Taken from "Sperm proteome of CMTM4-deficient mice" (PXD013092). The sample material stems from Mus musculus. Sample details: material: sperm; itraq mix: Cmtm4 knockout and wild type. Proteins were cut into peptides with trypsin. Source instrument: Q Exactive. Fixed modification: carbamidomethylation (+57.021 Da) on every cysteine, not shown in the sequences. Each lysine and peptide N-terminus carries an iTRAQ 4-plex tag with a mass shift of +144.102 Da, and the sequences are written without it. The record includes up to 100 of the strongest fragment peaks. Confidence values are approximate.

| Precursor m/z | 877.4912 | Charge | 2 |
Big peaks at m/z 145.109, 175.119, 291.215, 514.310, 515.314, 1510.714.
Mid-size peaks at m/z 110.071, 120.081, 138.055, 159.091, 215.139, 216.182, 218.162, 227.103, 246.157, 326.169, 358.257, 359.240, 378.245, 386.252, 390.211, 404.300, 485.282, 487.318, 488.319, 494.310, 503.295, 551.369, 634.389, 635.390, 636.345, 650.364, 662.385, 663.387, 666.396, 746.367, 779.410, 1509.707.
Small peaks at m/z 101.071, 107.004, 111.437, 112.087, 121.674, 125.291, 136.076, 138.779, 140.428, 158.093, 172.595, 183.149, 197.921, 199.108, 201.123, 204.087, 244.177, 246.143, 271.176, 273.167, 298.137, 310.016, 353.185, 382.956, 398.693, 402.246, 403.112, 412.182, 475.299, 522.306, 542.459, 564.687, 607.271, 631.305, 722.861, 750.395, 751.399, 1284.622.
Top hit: TLYNNQPIDFLK
P(correct): 99%
Modifications: only the fixed ones
Chemical formula: C76[13C]6H128N18[15N]2O22
Calculated mass: 1752.9654 Da
Precursor error: +1.4 ppm
Bond coverage: 9 of 11
Taxon: Mus musculus
Order not shown by the fragments: Q6-I8
Peak assignments: y1 (291.215), y2 (404.300), y3 (551.369), y4 (666.396), b1 (246.157), b2 (359.240), b3 (522.306), b4 (636.345), b5 (750.395), a1 (218.162), a3 (494.310), PID internal (326.169), immonium Q (101.071), immonium F (120.081), immonium Y (136.076), cleaved tag (145.109)